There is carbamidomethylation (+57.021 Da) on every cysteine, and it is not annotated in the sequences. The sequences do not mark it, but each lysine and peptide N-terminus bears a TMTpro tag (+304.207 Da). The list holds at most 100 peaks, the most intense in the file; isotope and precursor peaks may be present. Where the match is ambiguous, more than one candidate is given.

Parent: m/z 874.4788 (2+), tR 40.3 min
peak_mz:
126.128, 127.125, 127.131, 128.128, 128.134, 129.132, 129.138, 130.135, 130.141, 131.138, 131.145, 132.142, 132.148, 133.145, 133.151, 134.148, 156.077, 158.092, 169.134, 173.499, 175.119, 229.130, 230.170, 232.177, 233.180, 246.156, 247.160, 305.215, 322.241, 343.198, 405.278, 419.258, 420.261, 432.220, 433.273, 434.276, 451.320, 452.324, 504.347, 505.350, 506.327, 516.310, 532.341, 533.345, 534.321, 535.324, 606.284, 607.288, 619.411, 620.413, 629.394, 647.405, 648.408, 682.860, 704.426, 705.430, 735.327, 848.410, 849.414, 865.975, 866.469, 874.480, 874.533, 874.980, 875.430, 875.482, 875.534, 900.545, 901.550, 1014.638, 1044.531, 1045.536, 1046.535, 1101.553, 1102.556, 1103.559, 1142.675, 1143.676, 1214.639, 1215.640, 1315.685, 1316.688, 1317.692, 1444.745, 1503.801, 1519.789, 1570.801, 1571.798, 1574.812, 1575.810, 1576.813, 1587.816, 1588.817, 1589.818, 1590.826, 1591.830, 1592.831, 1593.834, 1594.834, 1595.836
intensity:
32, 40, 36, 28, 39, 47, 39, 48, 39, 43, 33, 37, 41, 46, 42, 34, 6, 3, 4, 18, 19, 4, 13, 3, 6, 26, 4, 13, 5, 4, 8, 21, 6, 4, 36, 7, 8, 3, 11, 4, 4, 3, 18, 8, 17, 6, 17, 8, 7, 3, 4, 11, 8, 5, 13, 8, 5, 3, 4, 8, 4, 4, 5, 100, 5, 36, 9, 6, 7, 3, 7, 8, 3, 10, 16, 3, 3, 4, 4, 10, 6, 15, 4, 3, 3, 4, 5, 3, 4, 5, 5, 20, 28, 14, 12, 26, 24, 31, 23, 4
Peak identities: 175.12 y1 +R, 246.16 y2 +A, 432.22 y4 +GE, 606.28 y6 +SS, 735.33 y7 +E, 848.41 y8 +L, 1044.53 y10 +PV, 1101.55 y11 +G, 1214.64 y12 +L, 1315.69 y13 +T, 433.27 b1 +Q, 534.32 b2 +T, 647.41 b3 +L, 704.43 b4 +G, 900.55 b6 +PV, 1142.68 b8 +LE, 158.09 y1-NH3, 229.13 y2-NH3, 516.31 b2-H2O, 629.39 b3-H2O, 405.28 a1, 506.33 a2, 619.41 a3, 874.48 p^2+, 305.22 cleaved tag, 126.13 tag reporter, 127.13 tag reporter, 127.13 tag reporter, 128.13 tag reporter, 128.13 tag reporter, 129.13 tag reporter, 129.14 tag reporter, 130.14 tag reporter, 130.14 tag reporter, 131.14 tag reporter, 131.15 tag reporter, 132.14 tag reporter, 132.15 tag reporter, 133.15 tag reporter, 133.15 tag reporter, 134.15 tag reporter, 247.16 y2 isotope, 434.28 b1 isotope, 535.32 b2 isotope, 607.29 y6 isotope, 620.41 a3 isotope, 648.41 b3 isotope, 705.43 b4 isotope, 1045.54 y10 isotope, 1046.54 y10 2nd isotope, 1143.68 b8 isotope
Possible peptides:
1. QTLGPVLESSGEAR (0.99)
Modifications: only the fixed ones
Molecular formula: C68[13C]7H127N19[15N]2O26
Error: -0.4 ppm
Intensity explained: 61%
Backbone bonds with an ion: 10 of 13
Protein match: Oxysterol-binding protein (Osbpl3, D3ZHZ3)
Protein positions: 495-508
Protein's organism: Rattus norvegicus
Order not shown by the fragments: P5-V6, G11-E12

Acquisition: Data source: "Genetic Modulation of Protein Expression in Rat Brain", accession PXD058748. The sample analysed here came from Rattus norvegicus. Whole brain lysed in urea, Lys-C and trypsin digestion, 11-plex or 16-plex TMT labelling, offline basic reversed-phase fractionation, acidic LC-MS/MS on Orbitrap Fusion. Sample details: material: whole brain. enzyme=trypsin. Fragmentation by HCD; spectra measured on Orbitrap Fusion.